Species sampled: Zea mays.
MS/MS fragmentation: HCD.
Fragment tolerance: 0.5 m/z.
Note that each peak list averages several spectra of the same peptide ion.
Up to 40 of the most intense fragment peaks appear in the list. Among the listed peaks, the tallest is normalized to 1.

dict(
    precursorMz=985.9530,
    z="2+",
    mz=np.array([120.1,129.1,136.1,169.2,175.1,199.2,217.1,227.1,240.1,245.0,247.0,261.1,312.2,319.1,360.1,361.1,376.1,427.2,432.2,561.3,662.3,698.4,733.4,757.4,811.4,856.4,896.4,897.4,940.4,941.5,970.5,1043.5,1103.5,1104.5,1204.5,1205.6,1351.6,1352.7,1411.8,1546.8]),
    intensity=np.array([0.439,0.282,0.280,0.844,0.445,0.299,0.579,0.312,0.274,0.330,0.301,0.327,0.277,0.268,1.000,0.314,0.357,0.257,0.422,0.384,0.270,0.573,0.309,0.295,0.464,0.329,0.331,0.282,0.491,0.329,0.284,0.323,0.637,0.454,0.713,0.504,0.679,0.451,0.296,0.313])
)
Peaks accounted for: 175.1: y(1) +R, 319.1: y(3) +SG, 432.2: y(4) +L, 561.3: y(5) +E, 698.4: y(6) +H, 811.4: y(7) +L, 940.4: y(8) +E, 1103.5: y(9) +Y, 1204.5: y(10) +T, 1351.6: y(11) +F, 245.0: b(2) +LM, 360.1: b(3) +D, 227.1: b(2)-18, 217.1: a(2), 120.1: imm. F, 136.1: imm. Y, 361.1: b(3) isotope, 941.5: y(8) isotope, 1104.5: y(9) isotope, 1205.6: y(10) isotope, 1352.7: y(11) isotope
Putative peptide: LMDMEFTYELHELSGR
P(correct): 99%
Runners-up: none found
Modified residues: none; Calculated mass: 1969.8914 Da; Share of listed intensity explained: 62%; Bond coverage: 12 of 15; Order not fixed by the main ion series: L1-M2, M4-E5, S14-G15